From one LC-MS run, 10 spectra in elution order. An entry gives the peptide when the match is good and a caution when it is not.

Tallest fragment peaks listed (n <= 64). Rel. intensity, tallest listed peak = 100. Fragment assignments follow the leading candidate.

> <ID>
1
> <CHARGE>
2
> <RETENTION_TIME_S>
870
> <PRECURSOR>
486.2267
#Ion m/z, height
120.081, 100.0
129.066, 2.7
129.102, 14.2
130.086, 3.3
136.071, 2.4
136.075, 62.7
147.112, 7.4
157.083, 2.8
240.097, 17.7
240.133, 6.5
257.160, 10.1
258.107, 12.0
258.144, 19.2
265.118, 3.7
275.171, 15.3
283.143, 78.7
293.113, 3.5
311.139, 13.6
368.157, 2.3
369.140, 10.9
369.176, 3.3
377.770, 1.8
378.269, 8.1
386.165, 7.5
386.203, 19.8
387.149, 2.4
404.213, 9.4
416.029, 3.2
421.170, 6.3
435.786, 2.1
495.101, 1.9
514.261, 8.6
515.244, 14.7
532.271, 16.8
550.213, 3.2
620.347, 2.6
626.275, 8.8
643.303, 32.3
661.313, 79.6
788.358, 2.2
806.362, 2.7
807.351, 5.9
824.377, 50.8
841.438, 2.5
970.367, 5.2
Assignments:
| m/z | ion |
|---|---|
| 147.112 | y1 |
| 275.171 | y2 |
| 404.213 | y3 |
| 532.271 | y4 |
| 661.313 | y5 |
| 824.377 | y6 |
| 311.139 | b2 |
| 129.102 | y1-H2O |
| 130.086 | y1-NH3 |
| 257.160 | y2-H2O |
| 258.144 | y2-NH3 |
| 386.203 | y3-H2O |
| 514.261 | y4-H2O |
| 515.244 | y4-NH3 |
| 643.303 | y5-H2O |
| 806.362 | y6-H2O |
| 807.351 | y6-NH3 |
| 283.143 | a2 |
| 240.097 | internal-EQ-H2O |
| 258.107 | internal-EQ |
| 265.118 | internal-YE-CO |
| 293.113 | internal-YE |
| 368.157 | internal-QEQ-H2O |
| 369.140 | internal-EQE-H2O |
| 386.165 | internal-QEQ |
| 387.149 | internal-EQE |
| 421.170 | internal-YEQ |
| 550.213 | internal-YEQE |
| 120.081 | imm F |
| 136.075 | imm Y |
What it could be:
1. FYEQEQK (confidence 0.98)
PTMs: none | Formula: C44H62N10O15

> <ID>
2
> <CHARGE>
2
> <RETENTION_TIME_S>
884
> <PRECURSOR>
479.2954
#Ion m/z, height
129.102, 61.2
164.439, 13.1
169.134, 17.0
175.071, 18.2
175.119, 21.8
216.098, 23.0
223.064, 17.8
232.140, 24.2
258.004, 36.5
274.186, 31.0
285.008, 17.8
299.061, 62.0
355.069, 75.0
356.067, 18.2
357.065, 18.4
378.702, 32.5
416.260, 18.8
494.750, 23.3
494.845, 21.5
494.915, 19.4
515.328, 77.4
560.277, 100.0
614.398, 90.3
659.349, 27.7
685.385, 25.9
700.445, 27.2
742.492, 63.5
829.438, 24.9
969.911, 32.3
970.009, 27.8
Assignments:
| m/z | ion |
|---|---|
| 175.119 | y1 |
| 416.260 | y3 |
| 515.328 | y4 |
| 614.398 | y5 |
| 742.492 | y6 |
| 216.098 | b2 |
What it could be:
1. SQKVVLQR (confidence 0.95)
PTMs: none | Formula: C41H76N14O12 | Protein: Uncharacterized protein (SS50377_13498, V6LZX8) | Species: Spironucleus salmonicida

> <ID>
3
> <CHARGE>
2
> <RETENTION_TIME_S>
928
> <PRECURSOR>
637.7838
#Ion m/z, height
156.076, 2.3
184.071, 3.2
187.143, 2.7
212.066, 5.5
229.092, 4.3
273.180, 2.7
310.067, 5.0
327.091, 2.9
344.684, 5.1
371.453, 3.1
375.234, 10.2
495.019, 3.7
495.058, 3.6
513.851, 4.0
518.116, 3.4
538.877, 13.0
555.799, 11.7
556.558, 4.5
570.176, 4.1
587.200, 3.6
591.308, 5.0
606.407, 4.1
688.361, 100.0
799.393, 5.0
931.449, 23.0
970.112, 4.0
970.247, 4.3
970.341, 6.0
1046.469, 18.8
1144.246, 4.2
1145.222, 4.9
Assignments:
| m/z | ion |
|---|---|
| 375.234 | y3 |
| 591.308 | y5 |
| 688.361 | y6 |
| 344.684 | y6^2 |
| 931.449 | y8 |
| 1046.469 | y9 |
| 229.092 | b2 |
| 587.200 | b5 |
| 799.393 | y7-H2O |
| 212.066 | b2-NH3 |
| 327.091 | b3-NH3 |
| 570.176 | b5-NH3 |
| 970.341 | b9-NH3 |
What it could be:
1. NNDNEPTDSIR (confidence 0.99)
PTMs: none | Formula: C49H79N17O23 | Protein: ATPase associated with various cellular activities family protein (SS50377_15465, V6LL54) | Species: Spironucleus salmonicida

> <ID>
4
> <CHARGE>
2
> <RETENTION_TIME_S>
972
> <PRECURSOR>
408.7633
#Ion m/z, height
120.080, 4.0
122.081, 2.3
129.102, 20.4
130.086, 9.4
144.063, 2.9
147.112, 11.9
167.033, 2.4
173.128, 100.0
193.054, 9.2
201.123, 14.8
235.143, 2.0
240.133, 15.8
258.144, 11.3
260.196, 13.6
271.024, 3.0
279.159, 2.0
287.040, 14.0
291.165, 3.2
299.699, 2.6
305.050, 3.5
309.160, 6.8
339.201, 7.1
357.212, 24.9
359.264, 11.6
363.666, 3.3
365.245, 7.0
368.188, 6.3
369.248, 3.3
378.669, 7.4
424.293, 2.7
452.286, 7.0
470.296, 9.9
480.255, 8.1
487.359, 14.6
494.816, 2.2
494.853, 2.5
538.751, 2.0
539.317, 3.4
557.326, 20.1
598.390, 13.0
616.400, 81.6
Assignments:
| m/z | ion |
|---|---|
| 147.112 | y1 |
| 260.196 | y2 |
| 359.264 | y3 |
| 487.359 | y4 |
| 616.400 | y5 |
| 365.245 | y6^2 |
| 201.123 | b2 |
| 557.326 | b5 |
| 129.102 | y1-H2O |
| 130.086 | y1-NH3 |
| 598.390 | y5-H2O |
| 299.699 | y5-H2O^2 |
| 539.317 | b5-H2O |
| 173.128 | a2 |
| 240.133 | internal-EK-H2O |
| 258.144 | internal-EK |
| 339.201 | internal-EKV-H2O |
| 357.212 | internal-EKV |
| 470.296 | internal-IEKV |
What it could be:
1. SIEKVIK (confidence 0.98)
PTMs: none | Formula: C37H69N9O11 | Protein: 26S protease regulatory subunit 7 (SS50377_18180, V6LF52) | Species: Spironucleus salmonicida

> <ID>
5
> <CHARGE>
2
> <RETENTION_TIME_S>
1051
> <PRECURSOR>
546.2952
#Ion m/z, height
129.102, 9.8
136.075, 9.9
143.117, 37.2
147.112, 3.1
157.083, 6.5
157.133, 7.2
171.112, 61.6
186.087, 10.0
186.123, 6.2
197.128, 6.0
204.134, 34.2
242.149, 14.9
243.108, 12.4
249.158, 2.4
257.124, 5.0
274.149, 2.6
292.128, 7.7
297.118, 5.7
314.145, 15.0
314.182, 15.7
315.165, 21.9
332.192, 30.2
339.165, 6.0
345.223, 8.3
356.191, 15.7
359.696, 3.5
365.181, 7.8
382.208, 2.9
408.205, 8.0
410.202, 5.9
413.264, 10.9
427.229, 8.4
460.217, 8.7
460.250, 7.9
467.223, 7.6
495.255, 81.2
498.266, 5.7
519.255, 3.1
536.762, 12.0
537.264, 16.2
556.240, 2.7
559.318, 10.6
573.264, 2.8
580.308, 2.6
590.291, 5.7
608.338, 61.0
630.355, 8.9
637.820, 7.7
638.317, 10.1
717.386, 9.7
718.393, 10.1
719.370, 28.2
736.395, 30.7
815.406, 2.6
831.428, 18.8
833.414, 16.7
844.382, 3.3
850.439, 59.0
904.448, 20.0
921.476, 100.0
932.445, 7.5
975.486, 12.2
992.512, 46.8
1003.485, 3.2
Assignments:
| m/z | ion |
|---|---|
| 147.112 | y1 |
| 204.134 | y2 |
| 332.192 | y3 |
| 495.255 | y4 |
| 608.338 | y5 |
| 736.395 | y6 |
| 850.439 | y7 |
| 921.476 | y8 |
| 992.512 | y9 |
| 171.112 | b2 |
| 242.149 | b3 |
| 356.191 | b4 |
| 129.102 | y1-H2O |
| 186.123 | y2-H2O |
| 314.182 | y3-H2O |
| 315.165 | y3-NH3 |
| 719.370 | y6-NH3 |
| 833.414 | y7-NH3 |
| 904.448 | y8-NH3 |
| 975.486 | y9-NH3 |
| 339.165 | b4-NH3 |
| 467.223 | b5-NH3 |
| 580.308 | b6-NH3 |
| 143.117 | a2 |
| 186.087 | internal-AN |
| 243.108 | internal-NQ |
| 257.124 | internal-AAN |
| 292.128 | internal-YQ |
| 314.145 | internal-ANQ |
| 427.229 | internal-ANQL |
| 519.255 | internal-NQLY |
| 136.075 | imm Y |
What it could be:
1. VAANQLYQGK (confidence 0.99)
PTMs: none | Formula: C48H78N14O15 | Protein: Transglutaminase/protease-like domain-containing protein (SS50377_15023, V6LW09) | Species: Spironucleus salmonicida
Probable co-eluting peptide: QMNSAVDVAR/2 at m/z 545.77, with y3 345.223, y4 460.250, y5 559.318, y6 630.355, y7 717.386, y8 831.428

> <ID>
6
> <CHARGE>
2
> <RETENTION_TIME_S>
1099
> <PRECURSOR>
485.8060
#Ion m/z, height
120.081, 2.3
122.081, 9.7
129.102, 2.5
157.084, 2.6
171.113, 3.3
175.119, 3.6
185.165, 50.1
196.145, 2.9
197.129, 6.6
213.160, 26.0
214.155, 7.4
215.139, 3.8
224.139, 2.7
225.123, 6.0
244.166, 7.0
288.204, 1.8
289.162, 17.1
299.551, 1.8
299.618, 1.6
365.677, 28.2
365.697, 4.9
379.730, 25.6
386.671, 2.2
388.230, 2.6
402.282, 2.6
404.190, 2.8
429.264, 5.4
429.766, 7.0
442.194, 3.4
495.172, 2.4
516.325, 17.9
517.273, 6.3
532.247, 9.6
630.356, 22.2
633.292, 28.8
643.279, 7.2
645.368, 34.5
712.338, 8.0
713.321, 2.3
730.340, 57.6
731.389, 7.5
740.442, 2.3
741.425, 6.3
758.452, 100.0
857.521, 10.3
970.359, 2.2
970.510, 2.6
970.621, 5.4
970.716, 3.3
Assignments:
| m/z | ion |
|---|---|
| 402.282 | y3 |
| 516.325 | y4 |
| 645.368 | y5 |
| 758.452 | y6 |
| 379.730 | y6^2 |
| 857.521 | y7 |
| 429.264 | y7^2 |
| 213.160 | b2 |
| 129.102 | y1-H2O |
| 740.442 | y6-H2O |
| 741.425 | y6-NH3 |
| 185.165 | a2 |
What it could be:
1. LVLENVRK (confidence 0.99)
PTMs: none | Formula: C43H79N13O12 | Protein: FAD/FMN dependent oxidoreductase (SS50377_16942, V6LG63) | Species: Spironucleus salmonicida

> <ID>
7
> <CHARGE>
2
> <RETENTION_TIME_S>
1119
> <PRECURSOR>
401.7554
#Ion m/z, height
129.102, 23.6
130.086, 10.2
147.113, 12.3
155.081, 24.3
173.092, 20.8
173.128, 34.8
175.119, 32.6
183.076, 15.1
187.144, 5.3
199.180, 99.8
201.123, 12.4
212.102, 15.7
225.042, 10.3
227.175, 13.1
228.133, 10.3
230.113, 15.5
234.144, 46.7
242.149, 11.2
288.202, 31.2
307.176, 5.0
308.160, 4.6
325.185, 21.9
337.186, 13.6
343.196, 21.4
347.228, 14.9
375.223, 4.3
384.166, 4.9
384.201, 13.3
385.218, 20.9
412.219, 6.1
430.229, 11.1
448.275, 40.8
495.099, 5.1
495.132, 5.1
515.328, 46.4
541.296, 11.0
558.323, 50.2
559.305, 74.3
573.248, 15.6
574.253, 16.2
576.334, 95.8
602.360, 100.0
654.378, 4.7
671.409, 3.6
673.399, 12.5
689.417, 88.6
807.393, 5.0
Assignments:
| m/z | ion |
|---|---|
| 147.113 | y1 |
| 234.144 | y2 |
| 347.228 | y3 |
| 448.275 | y4 |
| 576.334 | y5 |
| 689.417 | y6 |
| 227.175 | b2 |
| 129.102 | y1-H2O |
| 130.086 | y1-NH3 |
| 558.323 | y5-H2O |
| 559.305 | y5-NH3 |
| 671.409 | y6-H2O |
| 199.180 | a2 |
| 173.128 | internal-IS-CO |
| 201.123 | internal-IS |
| 212.102 | internal-QT-H2O |
| 230.113 | internal-QT |
| 242.149 | internal-LQ |
| 325.185 | internal-LQT-H2O |
| 343.196 | internal-LQT |
| 430.229 | internal-QTIS |
What it could be:
1. LLQTISK (confidence 0.98)
PTMs: none | Formula: C36H67N9O11 | Protein: Uncharacterized protein (SS50377_13498, V6LZX8) | Species: Spironucleus salmonicida

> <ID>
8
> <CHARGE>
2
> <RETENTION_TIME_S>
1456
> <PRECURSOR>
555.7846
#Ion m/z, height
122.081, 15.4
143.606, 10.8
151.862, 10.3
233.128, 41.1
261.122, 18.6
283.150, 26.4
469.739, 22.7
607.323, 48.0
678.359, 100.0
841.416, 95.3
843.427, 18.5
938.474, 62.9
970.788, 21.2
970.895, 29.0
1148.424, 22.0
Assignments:
| m/z | ion |
|---|---|
| 607.323 | y5 |
| 678.359 | y6 |
| 841.416 | y7 |
| 938.474 | y8 |
| 469.739 | y8^2 |
| 233.128 | internal-PY-CO |
| 261.122 | internal-PY |
What it could be:
1. TAPYATLMSR (confidence 0.90)
PTMs: none | Formula: C48H79N13O15S | Protein: Flagella associated protein (SS50377_18902, V6LAX1) | Species: Spironucleus salmonicida

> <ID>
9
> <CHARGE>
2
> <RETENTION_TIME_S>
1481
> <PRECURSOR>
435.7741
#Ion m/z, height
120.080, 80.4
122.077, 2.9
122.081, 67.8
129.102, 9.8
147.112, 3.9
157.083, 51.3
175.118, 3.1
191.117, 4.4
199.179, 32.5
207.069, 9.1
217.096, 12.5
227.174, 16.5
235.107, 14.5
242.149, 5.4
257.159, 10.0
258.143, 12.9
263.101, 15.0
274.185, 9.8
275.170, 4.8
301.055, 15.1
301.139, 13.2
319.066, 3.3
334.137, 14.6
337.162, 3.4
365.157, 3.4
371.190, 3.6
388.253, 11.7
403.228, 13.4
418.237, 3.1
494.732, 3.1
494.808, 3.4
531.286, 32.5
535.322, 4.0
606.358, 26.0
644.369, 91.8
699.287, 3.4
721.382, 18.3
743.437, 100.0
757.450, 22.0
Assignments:
| m/z | ion |
|---|---|
| 147.112 | y1 |
| 275.170 | y2 |
| 403.228 | y3 |
| 531.286 | y4 |
| 644.369 | y5 |
| 757.450 | y6 |
| 227.174 | b2 |
| 129.102 | y1-H2O |
| 257.159 | y2-H2O |
| 258.143 | y2-NH3 |
| 199.179 | a2 |
What it could be:
1. LIIQQQK (confidence 0.55)
2. LLIQQQK (confidence 0.30)
3. another sequence or form (confidence 0.15)
These differ only by I and L, which have the same mass.

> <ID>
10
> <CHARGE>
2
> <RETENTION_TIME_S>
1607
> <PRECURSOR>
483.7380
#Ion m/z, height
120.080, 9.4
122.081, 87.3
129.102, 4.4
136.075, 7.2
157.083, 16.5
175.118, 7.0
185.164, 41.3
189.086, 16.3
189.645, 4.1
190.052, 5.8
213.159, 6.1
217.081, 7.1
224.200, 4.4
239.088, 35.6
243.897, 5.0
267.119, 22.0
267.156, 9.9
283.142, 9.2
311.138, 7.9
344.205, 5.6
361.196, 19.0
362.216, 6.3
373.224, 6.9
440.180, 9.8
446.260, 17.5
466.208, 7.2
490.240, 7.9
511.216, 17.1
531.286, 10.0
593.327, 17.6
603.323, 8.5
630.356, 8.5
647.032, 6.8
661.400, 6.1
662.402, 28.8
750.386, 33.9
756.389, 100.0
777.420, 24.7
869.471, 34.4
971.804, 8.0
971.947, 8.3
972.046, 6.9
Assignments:
| m/z | ion |
|---|---|
| 175.118 | y1 |
| 361.196 | y2 |
| 490.240 | y3 |
| 603.323 | y4 |
| 750.386 | y5 |
| 217.081 | b2 |
| 189.086 | a2 |
| 120.080 | imm F |
What it could be:
1. SEFIEWR (confidence 0.90)
PTMs: none | Formula: C45H63N11O13 | Protein: Mu adaptin (SS50377_12961, V6LTI6) | Species: Spironucleus salmonicida

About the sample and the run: The sample was sourced from Spironucleus salmonicida. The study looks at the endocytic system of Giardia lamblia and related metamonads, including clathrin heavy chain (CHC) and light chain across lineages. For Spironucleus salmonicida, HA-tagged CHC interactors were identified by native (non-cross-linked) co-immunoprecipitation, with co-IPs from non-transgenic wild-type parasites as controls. Native anti-HA co-immunoprecipitation from wild-type and HA-CHC transgenic S. salmonicida trophozoites without cross-linking; SDS-PAGE, Instant blue staining, in-gel trypsin digestion; label-free LC-MS/MS on Orbitrap Fusion Lumos; Scaffold spectral-count filtering. Recorded for this sample: extract: native anti-HA co-immunoprecipitation eluate. Enzymatic digestion was performed using trypsin. Source instrument: Orbitrap Fusion Lumos.